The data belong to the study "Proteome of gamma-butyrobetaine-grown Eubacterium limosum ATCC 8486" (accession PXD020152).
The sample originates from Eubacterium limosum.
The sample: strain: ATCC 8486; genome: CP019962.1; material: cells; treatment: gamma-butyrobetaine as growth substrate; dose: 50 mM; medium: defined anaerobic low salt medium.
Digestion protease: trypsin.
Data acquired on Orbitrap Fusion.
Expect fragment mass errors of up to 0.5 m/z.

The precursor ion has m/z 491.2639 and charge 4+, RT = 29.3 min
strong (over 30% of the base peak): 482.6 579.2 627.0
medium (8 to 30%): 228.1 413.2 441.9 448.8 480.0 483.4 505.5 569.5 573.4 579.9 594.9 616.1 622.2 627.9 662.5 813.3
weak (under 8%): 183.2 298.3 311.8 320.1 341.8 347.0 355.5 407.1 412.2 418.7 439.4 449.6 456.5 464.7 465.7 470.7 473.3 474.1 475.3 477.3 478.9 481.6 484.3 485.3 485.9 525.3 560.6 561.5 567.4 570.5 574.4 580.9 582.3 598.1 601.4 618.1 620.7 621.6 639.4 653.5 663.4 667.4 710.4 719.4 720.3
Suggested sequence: VKPAENADQILEHLKGEA (99%)
Modified residues: none
Error: +2.4 ppm
Matched intensity: 53%
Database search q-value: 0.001
Species: Eubacterium limosum
Measured neutral mass: 1961.026 Da
Stretches of unproven order: V1-K2, P3-E5, L11-H13, L14-A18
Peaks accounted for: b2 at 228.1; b8++ at 413.2; y8++ at 448.8; y13+++ at 480.0; b13+++ at 482.6; y9++ at 505.5; b5 at 525.3; y10++ at 569.5; y16+++ at 579.2; y11++ at 627.0; b6 at 639.4; y12++ at 662.5; y13++ at 719.4